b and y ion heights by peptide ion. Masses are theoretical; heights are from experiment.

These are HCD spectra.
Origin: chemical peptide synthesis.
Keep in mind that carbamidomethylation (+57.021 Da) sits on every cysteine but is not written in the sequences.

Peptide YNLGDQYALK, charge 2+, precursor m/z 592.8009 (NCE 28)
m/z=147.113 int=126 ann=y1, m/z=260.197 int=85 ann=y2, m/z=278.114 int=1000 ann=b2, m/z=331.234 int=101 ann=y3, m/z=391.198 int=82 ann=b3, m/z=397.706 int=2 ann=y7^2
m/z=448.219 int=7 ann=b4, m/z=454.248 int=71 ann=y8^2, m/z=494.297 int=71 ann=y4, m/z=511.269 int=23 ann=y9^2, m/z=563.246 int=12 ann=b5, m/z=622.356 int=113 ann=y5
m/z=691.305 int=7 ann=b6, m/z=737.383 int=171 ann=y6, m/z=794.404 int=813 ann=y7, m/z=854.368 int=6 ann=b7, m/z=907.488 int=675 ann=y8, m/z=925.405 int=4 ann=b8
m/z=1021.531 int=157 ann=y9, m/z=1038.489 int=4 ann=b9

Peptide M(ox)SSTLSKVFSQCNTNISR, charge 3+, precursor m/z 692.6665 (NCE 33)
m/z=175.119 int=407 ann=y1, m/z=235.075 int=793 ann=b2, m/z=262.151 int=390 ann=y2, m/z=375.235 int=164 ann=y3, m/z=489.278 int=364 ann=y4, m/z=590.326 int=452 ann=y5
m/z=613.783 int=50 ann=y10^2, m/z=704.369 int=746 ann=y6, m/z=727.364 int=66 ann=y12^2, m/z=751.365 int=61 ann=b7, m/z=770.880 int=345 ann=y13^2, m/z=827.422 int=79 ann=y14^2
m/z=850.434 int=174 ann=b8, m/z=864.399 int=990 ann=y7, m/z=877.946 int=203 ann=y15^2, m/z=921.462 int=229 ann=y16^2, m/z=964.978 int=99 ann=y17^2, m/z=992.458 int=360 ann=y8
m/z=1079.490 int=803 ann=y9, m/z=1226.558 int=1000 ann=y10, m/z=1325.627 int=460 ann=y11

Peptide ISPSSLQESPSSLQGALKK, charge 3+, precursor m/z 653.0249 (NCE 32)
m/z=147.113 int=167 ann=y1, m/z=201.123 int=657 ann=b2, m/z=275.208 int=187 ann=y2, m/z=298.176 int=16 ann=b3, m/z=322.708 int=38 ann=y6^2, m/z=379.250 int=63 ann=y7^2
m/z=385.208 int=185 ann=b4, m/z=388.292 int=120 ann=y3, m/z=422.766 int=68 ann=y8^2, m/z=459.329 int=60 ann=y4, m/z=472.240 int=70 ann=b5, m/z=514.809 int=690 ann=y10^2
m/z=516.350 int=547 ann=y5, m/z=558.325 int=214 ann=y11^2, m/z=585.324 int=18 ann=b6, m/z=622.846 int=120 ann=y12^2, m/z=644.409 int=359 ann=y6, m/z=686.875 int=203 ann=y13^2
m/z=743.417 int=208 ann=y14^2, m/z=757.493 int=195 ann=y7, m/z=786.933 int=409 ann=y15^2, m/z=830.449 int=514 ann=y16^2, m/z=844.525 int=304 ann=y8, m/z=878.976 int=943 ann=y17^2
m/z=922.492 int=280 ann=y18^2, m/z=929.457 int=17 ann=b9, m/z=931.557 int=306 ann=y9, m/z=1028.610 int=1000 ann=y10, m/z=1113.542 int=27 ann=b11, m/z=1115.642 int=466 ann=y11
m/z=1244.684 int=322 ann=y12, m/z=1372.743 int=119 ann=y13, m/z=1485.827 int=30 ann=y14, m/z=1572.859 int=26 ann=y15

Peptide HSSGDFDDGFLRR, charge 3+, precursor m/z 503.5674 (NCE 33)
m/z=175.119 int=200 ann=y1, m/z=222.656 int=9 ann=y3^2, m/z=225.098 int=322 ann=b2, m/z=296.190 int=12 ann=y4^2, m/z=312.130 int=15 ann=b3, m/z=324.701 int=1000 ann=y5^2
m/z=331.220 int=7 ann=y2, m/z=369.152 int=10 ann=b4, m/z=382.214 int=580 ann=y6^2, m/z=439.728 int=31 ann=y7^2, m/z=444.304 int=11 ann=y3, m/z=484.179 int=115 ann=b5
m/z=513.262 int=395 ann=y8^2, m/z=570.775 int=21 ann=y9^2, m/z=599.286 int=86 ann=y10^2, m/z=631.247 int=21 ann=b6, m/z=642.802 int=415 ann=y11^2, m/z=648.394 int=87 ann=y5
m/z=667.792 int=25 ann=b12^2, m/z=686.318 int=729 ann=y12^2, m/z=746.274 int=53 ann=b7, m/z=763.421 int=17 ann=y6

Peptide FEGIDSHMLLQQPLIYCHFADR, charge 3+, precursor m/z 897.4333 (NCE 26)
m/z=175.119 int=414 ann=y1, m/z=277.118 int=323 ann=b2, m/z=334.140 int=196 ann=b3, m/z=403.174 int=170 ann=y6^2, m/z=484.706 int=146 ann=y7^2, m/z=645.310 int=146 ann=y5
m/z=646.316 int=1000 ann=y10^2, m/z=700.337 int=275 ann=b12^2, m/z=710.346 int=201 ann=y11^2, m/z=748.864 int=178 ann=b13^2, m/z=805.406 int=581 ann=b14^2, m/z=830.917 int=148 ann=y13^2
m/z=968.404 int=785 ann=y7, m/z=1021.509 int=233 ann=y16^2, m/z=1065.025 int=266 ann=y17^2, m/z=1081.488 int=386 ann=y8, m/z=1122.538 int=219 ann=y18^2, m/z=1143.550 int=457 ann=b10
m/z=1194.572 int=229 ann=y9, m/z=1207.591 int=343 ann=y20^2, m/z=1271.609 int=318 ann=b11, m/z=1291.625 int=767 ann=y10, m/z=1399.667 int=302 ann=b12

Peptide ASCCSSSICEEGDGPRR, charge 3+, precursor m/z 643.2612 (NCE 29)
m/z=159.076 int=77 ann=b2, m/z=175.119 int=36 ann=y1, m/z=243.151 int=128 ann=y4^2, m/z=319.107 int=41 ann=b3, m/z=329.175 int=28 ann=y6^2, m/z=458.218 int=15 ann=y8^2
m/z=485.294 int=159 ann=y4, m/z=538.233 int=63 ann=y9^2, m/z=594.775 int=60 ann=y10^2, m/z=638.291 int=177 ann=y11^2, m/z=657.343 int=14 ann=y6, m/z=681.807 int=282 ann=y12^2
m/z=725.323 int=826 ann=y13^2, m/z=786.385 int=13 ann=y7, m/z=805.338 int=1000 ann=y14^2, m/z=877.332 int=25 ann=b16^2, m/z=885.354 int=404 ann=y15^2, m/z=928.870 int=56 ann=y16^2

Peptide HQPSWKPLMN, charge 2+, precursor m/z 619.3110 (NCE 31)
m/z=133.061 int=75 ann=y1, m/z=264.101 int=124 ann=y2, m/z=266.125 int=1000 ann=b2, m/z=363.178 int=6 ann=b3, m/z=377.185 int=9 ann=y3, m/z=431.222 int=16 ann=b7^2
m/z=450.210 int=12 ann=b4, m/z=474.238 int=321 ann=y4, m/z=486.752 int=14 ann=y8^2, m/z=487.764 int=23 ann=b8^2, m/z=550.781 int=7 ann=y9^2, m/z=553.284 int=20 ann=b9^2
m/z=602.333 int=97 ann=y5, m/z=636.289 int=37 ann=b5, m/z=764.384 int=42 ann=b6, m/z=788.412 int=32 ann=y6, m/z=861.437 int=4 ann=b7, m/z=875.444 int=36 ann=y7
m/z=972.497 int=586 ann=y8, m/z=974.521 int=13 ann=b8, m/z=1100.556 int=4 ann=y9

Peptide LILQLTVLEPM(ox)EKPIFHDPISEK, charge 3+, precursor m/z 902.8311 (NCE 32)
m/z=147.113 int=143 ann=y1, m/z=227.175 int=1000 ann=b2, m/z=340.259 int=189 ann=b3, m/z=363.187 int=249 ann=y3, m/z=468.318 int=217 ann=b4, m/z=573.324 int=914 ann=y5
m/z=688.351 int=136 ann=y6, m/z=825.410 int=141 ann=y7, m/z=842.424 int=690 ann=y14^2, m/z=906.945 int=113 ann=y15^2, m/z=963.487 int=207 ann=y16^2, m/z=972.479 int=183 ann=y8
m/z=1013.022 int=147 ann=y17^2, m/z=1063.546 int=350 ann=y18^2, m/z=1120.088 int=204 ann=y19^2, m/z=1182.615 int=494 ann=y10, m/z=1184.117 int=144 ann=y20^2, m/z=1240.659 int=115 ann=y21^2
m/z=1310.710 int=73 ann=y11, m/z=1683.841 int=192 ann=y14

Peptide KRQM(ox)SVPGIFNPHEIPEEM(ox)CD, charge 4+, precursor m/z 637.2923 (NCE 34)
m/z=134.045 int=219 ann=y1, m/z=280.652 int=29 ann=b4^2, m/z=285.203 int=16 ann=b2, m/z=294.075 int=1000 ann=y2, m/z=324.168 int=81 ann=b5^2, m/z=373.703 int=425 ann=b6^2
m/z=422.229 int=35 ann=b7^2, m/z=441.111 int=113 ann=y3, m/z=450.740 int=66 ann=b8^2, m/z=503.598 int=54 ann=b13^3, m/z=507.282 int=110 ann=b9^2, m/z=546.612 int=321 ann=b14^3
m/z=560.297 int=47 ann=b4, m/z=580.816 int=43 ann=b10^2, m/z=584.307 int=255 ann=b15^3, m/z=616.658 int=23 ann=b16^3, m/z=637.837 int=425 ann=b11^2, m/z=647.329 int=50 ann=b5
m/z=659.672 int=85 ann=b17^3, m/z=686.364 int=61 ann=b12^2, m/z=702.686 int=40 ann=b18^3, m/z=746.398 int=314 ann=b6, m/z=754.893 int=48 ann=b13^2, m/z=796.249 int=60 ann=y6
m/z=819.414 int=298 ann=b14^2, m/z=875.956 int=325 ann=b15^2, m/z=900.472 int=32 ann=b8, m/z=924.483 int=20 ann=b16^2, m/z=989.004 int=82 ann=b17^2, m/z=1013.556 int=37 ann=b9
m/z=1053.526 int=96 ann=b18^2, m/z=1160.625 int=14 ann=b10, m/z=1274.667 int=21 ann=b11

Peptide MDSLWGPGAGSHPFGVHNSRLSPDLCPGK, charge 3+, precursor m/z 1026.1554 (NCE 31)
m/z=147.113 int=166 ann=y1, m/z=204.134 int=122 ann=y2, m/z=247.075 int=259 ann=b2, m/z=301.187 int=1000 ann=y3, m/z=334.107 int=524 ann=b3, m/z=447.191 int=146 ann=b4
m/z=461.218 int=160 ann=y4, m/z=574.302 int=317 ann=y5, m/z=633.270 int=110 ann=b5, m/z=690.292 int=122 ann=b6, m/z=786.381 int=90 ann=y7, m/z=940.975 int=182 ann=y17^2
m/z=1009.505 int=114 ann=y18^2, m/z=1081.532 int=98 ann=y20^2, m/z=1146.042 int=139 ann=b22^2, m/z=1194.087 int=214 ann=y23^2, m/z=1194.569 int=658 ann=b23^2, m/z=1222.598 int=240 ann=y24^2
m/z=1252.082 int=86 ann=b24^2, m/z=1480.733 int=72 ann=y13, m/z=1880.944 int=71 ann=y17